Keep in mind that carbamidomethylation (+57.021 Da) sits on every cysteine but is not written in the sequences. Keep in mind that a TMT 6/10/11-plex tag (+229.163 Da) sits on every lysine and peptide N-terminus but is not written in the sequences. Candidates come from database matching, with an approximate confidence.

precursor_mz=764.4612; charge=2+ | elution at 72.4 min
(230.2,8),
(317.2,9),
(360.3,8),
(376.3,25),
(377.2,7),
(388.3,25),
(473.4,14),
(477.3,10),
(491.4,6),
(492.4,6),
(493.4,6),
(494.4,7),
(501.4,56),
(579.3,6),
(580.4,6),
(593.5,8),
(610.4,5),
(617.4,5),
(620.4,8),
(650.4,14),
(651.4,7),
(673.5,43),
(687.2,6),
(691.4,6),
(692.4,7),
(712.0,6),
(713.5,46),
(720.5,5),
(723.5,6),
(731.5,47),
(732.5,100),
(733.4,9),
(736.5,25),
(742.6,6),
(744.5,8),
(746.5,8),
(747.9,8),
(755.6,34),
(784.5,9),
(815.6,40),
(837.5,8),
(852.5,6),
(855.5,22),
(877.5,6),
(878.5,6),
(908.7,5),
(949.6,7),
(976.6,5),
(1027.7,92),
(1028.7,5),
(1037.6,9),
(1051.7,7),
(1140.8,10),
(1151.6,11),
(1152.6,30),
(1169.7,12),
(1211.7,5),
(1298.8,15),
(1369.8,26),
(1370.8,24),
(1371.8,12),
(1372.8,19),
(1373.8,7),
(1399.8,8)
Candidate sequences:
* SALPDAAPVTK, high
Calculated mass: 1526.9074 Da
Mass error: +0.3 ppm
Bond coverage: 8 of 10
Source protein: Ankyrin repeat and SAM domain-containing protein 6 (ANKS6, Q68DC2)
Neutral mass: 1526.908 Da
Order not fixed by the main ion series: P4-D5, P8-V9
Fragment ions:
b1	317.2
a2	360.3
y1	376.3
y1 M+1	377.2
b2	388.3
a3	473.4
y2	477.3
b3	501.4
y4	673.5
b5	713.5
y5	744.5
precursor-H2O++	755.6
b6	784.5
y6	815.6
b7-H2O	837.5
b7	855.5
y8	1027.7
y8 M+1	1028.7
b9	1051.7
y9	1140.8
b10	1152.6
y10	1211.7

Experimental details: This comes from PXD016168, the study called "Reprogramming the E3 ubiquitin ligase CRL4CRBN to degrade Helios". Source species: Homo sapiens. Conditions of this sample: run type: fraction series; strain: Jurkat; material: cells; health: T-cell acute lymphoblastic leukemia cell line; time: 4 hours; tmt channels: vehicle (DMSO) x3, ALV1 1 µM, ALV2 1 µM; fraction: 12. Enzyme used for proteolysis: trypsin. Spectra from Orbitrap Fusion Lumos, fragmentation method CID. The fragment scans are low resolution (about ±0.5 m/z).